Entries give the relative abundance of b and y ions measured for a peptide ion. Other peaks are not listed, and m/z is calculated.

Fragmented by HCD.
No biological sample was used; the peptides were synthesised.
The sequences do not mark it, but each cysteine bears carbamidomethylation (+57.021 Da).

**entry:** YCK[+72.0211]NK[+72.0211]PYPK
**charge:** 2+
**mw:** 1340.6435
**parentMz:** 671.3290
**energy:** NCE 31
#Product m/z;intensity;Ion
147.113;23;y1+
244.166;100;y2+
407.229;10;y3+
409.724;1;y6++
504.282;49;y4+
509.782;5;y7++
549.750;1;b7++
704.398;15;y5+
818.441;38;y6+
838.376;1;b5+
935.429;1;b6+
1018.557;58;y7+
$$$$

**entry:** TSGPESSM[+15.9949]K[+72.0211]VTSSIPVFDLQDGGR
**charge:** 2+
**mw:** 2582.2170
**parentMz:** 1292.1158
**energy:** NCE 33
#Product m/z;intensity;Ion
175.119;10;y1+
289.162;26;y3+
404.189;6;y4+
472.204;2;b5+
532.247;6;y5+
645.331;26;y6+
760.358;9;y7+
907.427;13;y8+
993.419;4;b9+
1006.495;3;y9+
1092.488;5;b10+
1103.548;100;y10+
1216.632;8;y11+
1303.664;15;y12+
1390.696;14;y13+
1491.744;34;y14+
1590.812;12;y15+
1790.928;4;y16+
$$$$

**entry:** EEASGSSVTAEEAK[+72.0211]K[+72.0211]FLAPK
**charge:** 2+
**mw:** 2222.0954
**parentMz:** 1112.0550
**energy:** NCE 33
#Product m/z;intensity;Ion
147.113;20;y1+
244.166;100;y2+
259.092;37;b2+
315.203;60;y3+
330.130;21;b3+
417.162;7;b4+
428.287;20;y4+
474.183;6;b5+
575.355;38;y5+
648.247;6;b7+
775.471;26;y6+
975.587;12;y7+
1046.625;24;y8+
1175.667;24;y9+
1304.710;31;y10+
1375.747;26;y11+
1476.794;64;y12+
1575.863;15;y13+
1662.895;11;y14+
1749.927;6;y15+
1806.948;5;y16+
$$$$